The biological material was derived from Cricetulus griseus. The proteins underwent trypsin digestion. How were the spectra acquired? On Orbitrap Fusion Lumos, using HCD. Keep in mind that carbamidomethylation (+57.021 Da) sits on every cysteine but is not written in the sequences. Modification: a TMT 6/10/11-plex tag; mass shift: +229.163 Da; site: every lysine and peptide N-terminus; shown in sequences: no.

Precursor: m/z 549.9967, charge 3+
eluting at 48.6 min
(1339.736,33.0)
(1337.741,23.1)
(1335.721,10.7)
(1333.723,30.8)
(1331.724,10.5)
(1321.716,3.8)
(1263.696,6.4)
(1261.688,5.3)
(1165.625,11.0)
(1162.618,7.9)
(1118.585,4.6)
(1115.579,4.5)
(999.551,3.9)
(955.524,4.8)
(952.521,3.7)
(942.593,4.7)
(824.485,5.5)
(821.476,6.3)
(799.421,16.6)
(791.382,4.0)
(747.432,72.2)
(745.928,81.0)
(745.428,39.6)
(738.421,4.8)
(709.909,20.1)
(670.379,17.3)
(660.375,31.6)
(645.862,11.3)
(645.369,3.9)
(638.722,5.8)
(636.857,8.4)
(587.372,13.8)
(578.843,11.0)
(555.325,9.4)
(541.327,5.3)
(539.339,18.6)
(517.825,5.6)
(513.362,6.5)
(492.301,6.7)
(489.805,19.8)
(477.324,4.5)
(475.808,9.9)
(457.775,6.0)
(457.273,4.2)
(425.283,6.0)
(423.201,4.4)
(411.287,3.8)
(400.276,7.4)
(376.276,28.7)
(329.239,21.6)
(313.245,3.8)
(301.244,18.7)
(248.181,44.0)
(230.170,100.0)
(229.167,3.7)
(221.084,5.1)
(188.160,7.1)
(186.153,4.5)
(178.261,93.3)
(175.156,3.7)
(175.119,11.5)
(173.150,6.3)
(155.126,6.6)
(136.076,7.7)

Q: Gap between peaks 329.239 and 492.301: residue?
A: A gap of 163.062 fits tyrosine (Y), residue mass 163.063.

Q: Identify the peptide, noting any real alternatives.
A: {"VYKEMYK": "99%"}

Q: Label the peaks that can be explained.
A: imm Y at 136.076, tag ion at 230.170, a1 at 301.244, b1 at 329.239, y1 at 376.276, b3²⁺ at 425.283, b4²⁺ at 489.805, b2 at 492.301, y2 at 539.339, b5²⁺ at 555.325, y5²⁺ at 578.843, b6²⁺ at 636.857, y6²⁺ at 660.375, y3 at 670.379, y4 at 799.421, precursor²⁺ at 824.485

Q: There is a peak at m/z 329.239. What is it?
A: The ion b1 gives the peak at m/z 329.239; it corresponds to the first residue (V), charge 1+.

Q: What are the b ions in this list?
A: b1, b2, b3, b4, b5 and b6.

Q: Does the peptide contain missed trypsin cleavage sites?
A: 1; cleavage was missed after K3.